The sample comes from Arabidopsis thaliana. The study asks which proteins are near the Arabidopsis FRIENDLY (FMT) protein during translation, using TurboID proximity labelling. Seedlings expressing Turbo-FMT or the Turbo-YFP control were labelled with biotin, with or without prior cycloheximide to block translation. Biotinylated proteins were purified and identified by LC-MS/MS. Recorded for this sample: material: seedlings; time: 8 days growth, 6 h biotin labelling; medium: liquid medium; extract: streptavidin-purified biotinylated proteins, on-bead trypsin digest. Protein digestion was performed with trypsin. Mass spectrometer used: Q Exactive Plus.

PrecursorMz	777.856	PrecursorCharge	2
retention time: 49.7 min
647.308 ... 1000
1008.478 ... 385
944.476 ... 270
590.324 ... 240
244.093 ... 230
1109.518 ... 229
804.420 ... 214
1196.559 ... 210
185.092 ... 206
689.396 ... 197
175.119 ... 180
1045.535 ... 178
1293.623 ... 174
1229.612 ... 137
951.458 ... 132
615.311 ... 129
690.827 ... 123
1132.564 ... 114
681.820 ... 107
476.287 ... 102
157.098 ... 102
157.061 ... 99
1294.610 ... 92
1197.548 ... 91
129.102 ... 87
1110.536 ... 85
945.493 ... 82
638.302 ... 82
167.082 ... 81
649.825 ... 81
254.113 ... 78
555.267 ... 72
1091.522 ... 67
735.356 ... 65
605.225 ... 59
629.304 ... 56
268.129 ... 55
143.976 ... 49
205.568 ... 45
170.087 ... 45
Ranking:
1. SSSPSTGM(ox)DVNSTLR - very high, 99%
Elemental formula: C60H103N19O27S; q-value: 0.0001; Neutral mass: 1553.697 Da; Residues whose order the peaks leave open: S12-L14
Fragment matches: b2-H2O (157.06) | int SP-CO (157.10) | int SP-H2O (167.08) | y1 (175.12) | int SP (185.09) | b3-H2O (244.09) | y4 (476.29) | y10++ (555.27) | y5 (590.32) | int PSTGM(ox)D (605.23) | y12-CH4SO++ (615.31) | y12-H2O++ (638.30) | y12++ (647.31) | y13-H2O++ (681.82) | y6 (689.40) | y13++ (690.83) | y7 (804.42) | y9-CH4SO (944.48) | y8 (951.46) | y9 (1008.48) | y10-CH4SO (1045.54) | y10-H2O (1091.52) | y10 (1109.52) | y11-CH4SO (1132.56) | y11 (1196.56) | y12-CH4SO (1229.61) | y12 (1293.62)